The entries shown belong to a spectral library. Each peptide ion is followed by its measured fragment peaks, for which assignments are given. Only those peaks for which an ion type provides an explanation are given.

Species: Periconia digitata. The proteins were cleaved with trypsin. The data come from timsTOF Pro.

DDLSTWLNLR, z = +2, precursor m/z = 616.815
* mz 1058.511; rel 22; label b9
* mz 1002.568; rel 80; label y8
* mz 889.483; rel 999; label y7
* mz 871.476; rel 59; label y7-H2O
* mz 813.367; rel 38; label b7-H2O
* mz 802.448; rel 721; label y6
* mz 718.311; rel 35; label b6
* mz 701.404; rel 641; label y5
* mz 700.280; rel 56; label b6-H2O
* mz 684.376; rel 71; label y5-NH3
* mz 532.229; rel 18; label b5
* mz 515.328; rel 205; label y4
* mz 514.212; rel 27; label b5-H2O
* mz 413.163; rel 21; label b4-H2O
* mz 402.238; rel 121; label y3
* mz 392.726; rel 27; label y6-H2O^2+
* mz 326.134; rel 18; label b3-H2O
Confidence in the match: 99%

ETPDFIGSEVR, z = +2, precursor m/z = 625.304
* mz 1120.550; rel 49; label y10
* mz 1019.511; rel 999; label y9
* mz 1001.501; rel 33; label y9-H2O
* mz 922.459; rel 133; label y8
* mz 807.431; rel 177; label y7
* mz 703.324; rel 17; label b6
* mz 685.312; rel 27; label b6-H2O
* mz 660.362; rel 192; label y6
* mz 616.797; rel 11; label parent-NH3^2+
* mz 590.241; rel 19; label b5
* mz 572.231; rel 44; label b5-H2O
* mz 547.278; rel 274; label y5
* mz 490.255; rel 22; label y4
* mz 473.233; rel 21; label y4-NH3
* mz 425.162; rel 24; label b4-H2O
* mz 360.152; rel 41; label internal PDF
* mz 274.183; rel 11; label y2
Confidence in the match: 99%

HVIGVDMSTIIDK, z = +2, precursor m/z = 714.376
* mz 1427.745; rel 999; label parent
* mz 1191.630; rel 70; label y11
* mz 1166.623; rel 12; label b11
* mz 1078.535; rel 43; label y10
* mz 1053.535; rel 20; label b10
* mz 922.451; rel 37; label y8
* mz 807.427; rel 12; label y7
* mz 621.334; rel 24; label b6
* mz 506.301; rel 11; label b5
* mz 375.220; rel 23; label y3
* mz 237.130; rel 14; label b2
Confidence in the match: 99%

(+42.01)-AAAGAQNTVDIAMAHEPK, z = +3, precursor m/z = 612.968
* mz 1581.756; rel 999; label y15
* mz 1453.692; rel 294; label y13
* mz 1436.658; rel 272; label y13-NH3
* mz 1325.630; rel 253; label y12
* mz 1307.619; rel 110; label y12-H2O
* mz 1110.555; rel 467; label y10
* mz 1011.483; rel 106; label y9
* mz 896.465; rel 175; label y8
* mz 826.900; rel 282; label y16^2+
* mz 783.376; rel 382; label y7
* mz 782.881; rel 103; label y15-NH3^2+
* mz 581.299; rel 176; label y5
* mz 256.130; rel 105; label b3
Confidence in the match: 99%

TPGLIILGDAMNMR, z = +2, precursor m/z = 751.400
* mz 1501.773; rel 999; label parent
* mz 1133.573; rel 86; label y10
* mz 1020.505; rel 141; label y9
* mz 951.557; rel 12; label b10
* mz 907.406; rel 117; label y8
* mz 794.323; rel 279; label y7
* mz 765.502; rel 18; label b8
* mz 737.309; rel 26; label y6
* mz 692.368; rel 21; label y13-NH3^2+
* mz 622.273; rel 61; label y5
* mz 595.371; rel 27; label b6
* mz 577.377; rel 13; label b6-H2O
* mz 567.382; rel 48; label a6
* mz 482.295; rel 18; label b5
* mz 464.285; rel 45; label b5-H2O
Confidence in the match: 90%